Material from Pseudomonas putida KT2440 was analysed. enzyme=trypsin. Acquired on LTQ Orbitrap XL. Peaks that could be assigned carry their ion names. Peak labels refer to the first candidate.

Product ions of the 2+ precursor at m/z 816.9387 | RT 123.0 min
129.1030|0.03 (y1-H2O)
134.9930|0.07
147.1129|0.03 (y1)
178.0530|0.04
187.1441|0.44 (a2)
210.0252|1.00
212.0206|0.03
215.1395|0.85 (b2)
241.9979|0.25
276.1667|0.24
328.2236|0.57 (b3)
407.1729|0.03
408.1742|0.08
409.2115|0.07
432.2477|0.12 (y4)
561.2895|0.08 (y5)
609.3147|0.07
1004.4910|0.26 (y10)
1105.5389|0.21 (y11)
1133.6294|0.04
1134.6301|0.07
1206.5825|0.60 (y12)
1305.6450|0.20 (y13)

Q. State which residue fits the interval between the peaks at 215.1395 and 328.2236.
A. gap=113.0841; residue=leucine or isoleucine (L/I); residue mass=113.0841

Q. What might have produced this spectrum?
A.
1) TLLVTTGSEAVEN[+0.9840]AVK 0.95

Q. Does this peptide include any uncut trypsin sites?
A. None.

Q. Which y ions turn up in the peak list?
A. y1, y4, y5, y10, y11, y12 and y13.

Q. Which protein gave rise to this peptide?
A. 5-aminovalerate aminotransferase DavT (davT, Q88RB9), residues 106 to 121.

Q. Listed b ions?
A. b2 and b3.